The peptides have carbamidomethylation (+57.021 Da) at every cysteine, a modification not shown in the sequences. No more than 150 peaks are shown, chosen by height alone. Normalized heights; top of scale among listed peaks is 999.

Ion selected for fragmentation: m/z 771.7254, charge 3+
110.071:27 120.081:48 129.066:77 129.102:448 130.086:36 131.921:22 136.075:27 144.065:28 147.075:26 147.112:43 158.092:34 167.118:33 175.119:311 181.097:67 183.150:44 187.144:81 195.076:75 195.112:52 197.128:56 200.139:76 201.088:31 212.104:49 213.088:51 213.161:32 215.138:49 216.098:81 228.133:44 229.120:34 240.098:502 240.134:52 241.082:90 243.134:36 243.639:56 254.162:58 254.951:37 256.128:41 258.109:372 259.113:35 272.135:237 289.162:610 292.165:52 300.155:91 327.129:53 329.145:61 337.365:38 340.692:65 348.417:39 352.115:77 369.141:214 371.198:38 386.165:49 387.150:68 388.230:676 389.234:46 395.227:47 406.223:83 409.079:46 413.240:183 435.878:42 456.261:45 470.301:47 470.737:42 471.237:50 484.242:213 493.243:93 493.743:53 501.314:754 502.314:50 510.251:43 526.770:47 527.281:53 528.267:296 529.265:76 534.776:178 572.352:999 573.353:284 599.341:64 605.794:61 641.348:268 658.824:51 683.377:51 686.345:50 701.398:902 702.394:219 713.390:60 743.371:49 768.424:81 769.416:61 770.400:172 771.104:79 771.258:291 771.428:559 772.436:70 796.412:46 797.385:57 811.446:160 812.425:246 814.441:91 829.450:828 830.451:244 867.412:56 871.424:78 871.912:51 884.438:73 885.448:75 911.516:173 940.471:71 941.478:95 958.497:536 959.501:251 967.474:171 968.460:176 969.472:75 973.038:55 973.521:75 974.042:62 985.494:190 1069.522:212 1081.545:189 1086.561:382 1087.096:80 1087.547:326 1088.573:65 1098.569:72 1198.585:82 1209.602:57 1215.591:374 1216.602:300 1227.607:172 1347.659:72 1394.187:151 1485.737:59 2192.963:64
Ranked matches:
#1 (ac)-EKIDLENTLEQEQEALVNR, strong, 95%
Mods: acetylation on the N-terminus | Theoretical neutral mass: 2312.1496 Da | Intensity explained: 70% | Bonds covered: 16 of 18 | Protein match: Coiled-coil domain-containing protein 6 (CCDC6, Q16204) | Residues: 198-216 | Taxon: Homo sapiens
Assignments: 175.12: y1; 289.16: y2; 388.23: y3; 501.31: y4; 572.35: y5; 701.40: y6; 829.45: y7; 958.50: y8; 1086.56: y9; 1215.59: y10; 300.16: b2; 413.24: b3; 528.27: b4; 641.35: b5; 884.44: b7; 985.49: b8; 493.24: b8^2; 1098.57: b9; 1227.61: b10; 158.09: y1-NH3; 272.14: y2-NH3; 683.38: y6-H2O; 811.45: y7-H2O; 812.43: y7-NH3; 406.22: y7-H2O^2; 941.48: y8-NH3; 471.24: y8-NH3^2; 1069.52: y9-NH3; 534.78: y9-H2O^2; 395.23: b3-H2O; 510.25: b4-H2O; 867.41: b7-NH3; 967.47: b8-H2O; 968.46: b8-NH3; 484.24: b8-H2O^2; 1081.55: b9-NH3; 1209.60: b10-H2O; 605.79: b10-NH3^2; 144.07: a1; 187.14: internal-TL-CO; 197.13: internal-TL-H2O; 201.09: internal-EA; 213.16: internal-LV; 215.14: internal-TL; 216.10: internal-NT; 229.12: internal-ID; 240.10: internal-EQ-H2O; 243.13: internal-LE; 258.11: internal-EQ; 329.15: internal-QEA; 369.14: internal-EQE-H2O; 386.17: internal-QEQ; 387.15: internal-EQE; 470.30: internal-KIDL; 259.11: internal-EQ+i; 389.23: y3+i; 493.74: b8^2+i; 502.31: y4+i; 573.35: y5+i; 830.45: y7+i; 885.45: b7+i; 959.50: y8+i; 969.47: b8-NH3+i; 1216.60: y10+i

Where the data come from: In terms of species, the sample is from Homo sapiens. For digestion, trypsin was used. Method used for fragmentation: HCD.